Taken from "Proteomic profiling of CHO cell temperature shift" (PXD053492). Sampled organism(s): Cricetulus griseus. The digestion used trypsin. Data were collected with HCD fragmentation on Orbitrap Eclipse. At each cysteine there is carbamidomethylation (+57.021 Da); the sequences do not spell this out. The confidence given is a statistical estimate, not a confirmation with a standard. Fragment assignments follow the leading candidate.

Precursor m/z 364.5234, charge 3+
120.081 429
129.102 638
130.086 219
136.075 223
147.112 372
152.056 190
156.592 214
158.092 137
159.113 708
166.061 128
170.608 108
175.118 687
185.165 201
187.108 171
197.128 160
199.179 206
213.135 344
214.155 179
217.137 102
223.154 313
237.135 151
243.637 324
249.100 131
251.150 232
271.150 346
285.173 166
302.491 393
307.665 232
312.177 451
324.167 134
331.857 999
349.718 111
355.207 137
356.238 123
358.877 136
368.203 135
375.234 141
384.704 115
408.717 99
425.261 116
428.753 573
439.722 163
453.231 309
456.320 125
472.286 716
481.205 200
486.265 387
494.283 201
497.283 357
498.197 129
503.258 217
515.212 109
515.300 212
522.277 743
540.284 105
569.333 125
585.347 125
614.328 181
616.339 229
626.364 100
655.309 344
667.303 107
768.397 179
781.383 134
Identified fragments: y1 at 175.118, y2 at 312.177, y2^2 at 156.592, y3 at 425.261, y3^2 at 213.135, y4 at 540.284, y5 at 655.309, y6 at 768.397, y6^2 at 384.704, y7^2 at 453.231, y7^3 at 302.491, b2 at 187.108, b3 at 324.167, b6 at 667.303, y1-NH3 at 158.092, y4-H2O at 522.277, a2 at 159.113, int HIDD at 481.205
Putative peptide: SVHIDDLHR (confidence 0.99)
Modifications: none; Calculated monoisotopic mass: 1090.5520 Da; Cleavages seen: 7 of 8; Protein match: E3 ubiquitin-protein ligase RNF213 (Rnf213, A0A9J7H2D3); Protein positions: 3463-3471; Observed mass: 1090.548 Da; Order not shown by the fragments: S1-V2
Probable second peptide in the scan: RGGPPGPPISR, charge 3, m/z 364.21; its peaks: b3 at 271.150, b4 at 368.203, y3 at 375.234, y4 at 472.286, y6 at 626.364